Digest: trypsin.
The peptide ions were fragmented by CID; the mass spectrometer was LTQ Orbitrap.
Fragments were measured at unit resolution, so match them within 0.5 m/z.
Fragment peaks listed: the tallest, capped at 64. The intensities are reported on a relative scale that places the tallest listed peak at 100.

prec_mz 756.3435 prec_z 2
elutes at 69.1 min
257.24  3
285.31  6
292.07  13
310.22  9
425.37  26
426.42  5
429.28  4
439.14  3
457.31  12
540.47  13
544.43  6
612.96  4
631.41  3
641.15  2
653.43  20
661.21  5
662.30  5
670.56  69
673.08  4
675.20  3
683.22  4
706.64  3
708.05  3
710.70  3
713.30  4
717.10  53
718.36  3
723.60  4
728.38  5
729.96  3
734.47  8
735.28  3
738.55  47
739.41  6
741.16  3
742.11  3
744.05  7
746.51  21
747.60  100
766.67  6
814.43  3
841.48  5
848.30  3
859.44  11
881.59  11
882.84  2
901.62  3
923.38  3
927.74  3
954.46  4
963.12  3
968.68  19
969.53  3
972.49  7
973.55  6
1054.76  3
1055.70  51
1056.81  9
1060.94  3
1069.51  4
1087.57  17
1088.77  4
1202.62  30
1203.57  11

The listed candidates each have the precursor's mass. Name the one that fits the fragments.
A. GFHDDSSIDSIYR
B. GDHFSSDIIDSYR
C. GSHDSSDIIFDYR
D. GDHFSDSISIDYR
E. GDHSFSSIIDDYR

Candidate B, GDHFSSDIIDSYR. The b and y ions that match come to 7 for A, 17 for B, 1 for C, 11 for D and 8 for E.

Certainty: 0.99
Peak identities:
b_3-18 292.07
b_3 310.22
y_3 425.37
y_3+i 426.42
a_4 429.28
b_4 457.31
y_4 540.47
b_5 544.43
b_6 631.41
y_5 653.43
y_11^2 670.56
b_7-18 728.38
b_7 746.51
p-18^2 747.60
y_6 766.67
b_8-18 841.48
b_8 859.44
y_7 881.59
b_9-18 954.46
y_8 968.68
y_8+i 969.53
b_9 972.49
y_9 1055.70
y_9+i 1056.81
b_10-18 1069.51
b_10 1087.57
b_10+i 1088.77
y_10 1202.62
y_10+i 1203.57